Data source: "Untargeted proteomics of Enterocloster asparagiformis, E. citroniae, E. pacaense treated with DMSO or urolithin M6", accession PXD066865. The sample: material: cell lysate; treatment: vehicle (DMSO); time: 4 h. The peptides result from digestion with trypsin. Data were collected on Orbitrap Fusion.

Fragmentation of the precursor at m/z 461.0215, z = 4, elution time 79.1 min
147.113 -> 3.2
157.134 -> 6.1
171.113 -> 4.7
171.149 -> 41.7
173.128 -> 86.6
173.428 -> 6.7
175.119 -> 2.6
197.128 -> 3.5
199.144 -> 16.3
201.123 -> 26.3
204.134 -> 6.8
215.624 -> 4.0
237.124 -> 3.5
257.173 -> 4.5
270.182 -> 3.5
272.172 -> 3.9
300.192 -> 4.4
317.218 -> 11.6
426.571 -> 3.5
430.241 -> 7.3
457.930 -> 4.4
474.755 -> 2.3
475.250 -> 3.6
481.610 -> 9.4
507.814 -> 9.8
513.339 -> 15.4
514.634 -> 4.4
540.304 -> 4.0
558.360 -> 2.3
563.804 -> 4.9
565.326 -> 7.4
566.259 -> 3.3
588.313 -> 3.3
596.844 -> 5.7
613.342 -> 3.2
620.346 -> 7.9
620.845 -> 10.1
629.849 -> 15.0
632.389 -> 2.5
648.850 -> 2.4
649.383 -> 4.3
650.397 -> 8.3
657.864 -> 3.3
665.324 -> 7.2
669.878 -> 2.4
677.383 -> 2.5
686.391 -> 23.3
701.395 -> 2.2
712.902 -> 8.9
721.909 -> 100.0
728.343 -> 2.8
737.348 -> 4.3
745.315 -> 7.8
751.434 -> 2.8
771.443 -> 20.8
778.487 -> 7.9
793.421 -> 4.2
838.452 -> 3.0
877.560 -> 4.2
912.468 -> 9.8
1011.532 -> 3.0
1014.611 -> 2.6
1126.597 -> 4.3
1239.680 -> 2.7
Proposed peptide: TVVVAIEDHVKHPVIGK
Reliability: 0.99
Modified residues: none; Precursor error: -0.1 ppm; Share of listed intensity explained: 76%; Cleavages seen: 14 of 16; Protein: Small ribosomal subunit protein uS17 (rpsQ, C0CVH7); Precursor neutral mass: 1840.057 Da; Residues whose order the peaks leave open: T1-V2, P13-V14
Peak annotations: 721.91 y13^2 | 173.13 a2 | 171.15 internal VV-CO | 201.12 b2 | 686.39 y12^2 | 771.44 y14^2 | 199.14 internal VV | 513.34 y5 | 629.85 y11^2 | 317.22 y3 | 620.85 y11-H2O^2 | 507.81 y9^2 | 481.61 y13^3 | 712.90 y13-H2O^2 | 650.40 y6 | 778.49 y7 | 565.33 y10^2 | 204.13 y2 | 171.11 internal VA | 257.17 y5^2 | 457.93 y12^3 | 300.19 b3 | 514.63 y14^3 | 877.56 y8 | 197.13 internal PV | 270.18 internal VVA | 147.11 y1 | 1014.61 y9 | 677.38 y12-H2O^2